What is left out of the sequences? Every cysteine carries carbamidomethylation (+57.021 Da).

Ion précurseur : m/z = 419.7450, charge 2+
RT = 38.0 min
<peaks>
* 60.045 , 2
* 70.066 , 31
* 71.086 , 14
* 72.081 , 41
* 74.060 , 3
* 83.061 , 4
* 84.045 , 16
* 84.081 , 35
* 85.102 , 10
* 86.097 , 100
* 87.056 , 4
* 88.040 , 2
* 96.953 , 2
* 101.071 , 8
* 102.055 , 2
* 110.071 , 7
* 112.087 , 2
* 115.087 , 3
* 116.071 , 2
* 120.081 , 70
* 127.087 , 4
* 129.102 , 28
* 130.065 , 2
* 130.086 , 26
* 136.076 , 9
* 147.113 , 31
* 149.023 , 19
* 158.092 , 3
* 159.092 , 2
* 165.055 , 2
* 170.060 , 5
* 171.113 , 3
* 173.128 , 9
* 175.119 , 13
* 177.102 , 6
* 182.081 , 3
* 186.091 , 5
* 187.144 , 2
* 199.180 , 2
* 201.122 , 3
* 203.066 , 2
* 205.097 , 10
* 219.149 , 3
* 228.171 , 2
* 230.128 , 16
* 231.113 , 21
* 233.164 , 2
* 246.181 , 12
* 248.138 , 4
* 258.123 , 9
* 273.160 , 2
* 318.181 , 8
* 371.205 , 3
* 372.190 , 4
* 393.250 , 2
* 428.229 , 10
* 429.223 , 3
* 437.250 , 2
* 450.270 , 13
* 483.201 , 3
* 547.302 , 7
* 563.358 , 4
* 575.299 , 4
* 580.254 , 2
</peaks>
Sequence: QFLGFVK [98%]
Modified residues: none
Chemical formula: C42H63N9O9
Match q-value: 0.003
Observed mass: 837.475 Da
Peak annotations: 147.113 y1, 246.181 y2, 393.250 y3, 450.270 y4, 563.358 y5, 129.102 y1-18, 130.086 y1-17, 228.171 y2-18, 258.123 b2-18, 371.205 b3-18, 372.190 b3-17, 428.229 b4-18, 575.299 b5-18, 101.071 a1, 248.138 a2, 171.113 int LG, 177.102 int GF-28, 205.097 int GF, 318.181 int FLG, 72.081 imm(V), 84.045 imm(Q-17), 84.081 imm(K-17), 86.097 imm(L/I), 120.081 imm(F)

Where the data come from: The peptides come from proteins digested with trypsin. How were the ions fragmented? By HCD.